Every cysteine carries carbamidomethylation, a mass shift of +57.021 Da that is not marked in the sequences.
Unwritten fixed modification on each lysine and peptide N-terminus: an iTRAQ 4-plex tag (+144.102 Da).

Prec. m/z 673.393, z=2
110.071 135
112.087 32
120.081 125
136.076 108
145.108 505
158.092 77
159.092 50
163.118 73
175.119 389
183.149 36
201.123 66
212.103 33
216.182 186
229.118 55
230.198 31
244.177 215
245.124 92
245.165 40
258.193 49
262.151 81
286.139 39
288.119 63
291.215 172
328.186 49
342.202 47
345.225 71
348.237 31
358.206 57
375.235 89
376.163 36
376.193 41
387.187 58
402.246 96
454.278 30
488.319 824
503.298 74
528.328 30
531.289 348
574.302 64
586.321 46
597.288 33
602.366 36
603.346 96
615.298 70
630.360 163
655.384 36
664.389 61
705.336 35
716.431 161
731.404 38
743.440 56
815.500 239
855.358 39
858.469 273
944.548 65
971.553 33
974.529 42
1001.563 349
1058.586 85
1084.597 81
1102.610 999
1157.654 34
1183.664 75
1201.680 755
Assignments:
m/z 1102.610: y10
m/z 488.319: y4
m/z 145.108: tag ion
m/z 175.119: y1
m/z 1001.563: y9
m/z 531.289: b4
m/z 858.469: b7
m/z 815.500: y7
m/z 244.177: b1
m/z 216.182: a1
m/z 630.360: b5
m/z 716.431: y6
m/z 603.346: y5
m/z 402.246: b3
m/z 245.124: y2-NH3
m/z 375.235: y3
m/z 262.151: y2
m/z 1084.597: y10-H2O
m/z 158.092: y1-NH3
m/z 503.298: a4
m/z 345.225: b2
m/z 201.123: LS internal
m/z 944.548: y8
m/z 288.119: TGE internal
m/z 664.389: prec-H2O++
m/z 387.187: TGEV internal
m/z 358.206: y3-NH3
m/z 743.440: b6
m/z 229.118: EV internal
m/z 328.186: VLD internal
m/z 342.202: EVL internal
m/z 586.321: y5-NH3
m/z 286.139: GEV internal
m/z 602.366: a5
m/z 971.553: b8
m/z 112.087: imm. R-NH3
Leading candidate: VTGEVLDILSR
Certainty: 99%
Modified residues: only the fixed ones
Theoretical neutral mass: 1344.7735 Da
Cleavages seen: 10 of 10
Source protein: Flotillin-1 (Flot1, O08917)
Species: Mus musculus
Measured neutral mass: 1344.771 Da

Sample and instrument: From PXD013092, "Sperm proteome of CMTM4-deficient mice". Origin (species): Mus musculus. Sample conditions: material: sperm; itraq mix: Cmtm4 knockout and wild type. Cleaved with trypsin. Acquired on Q Exactive.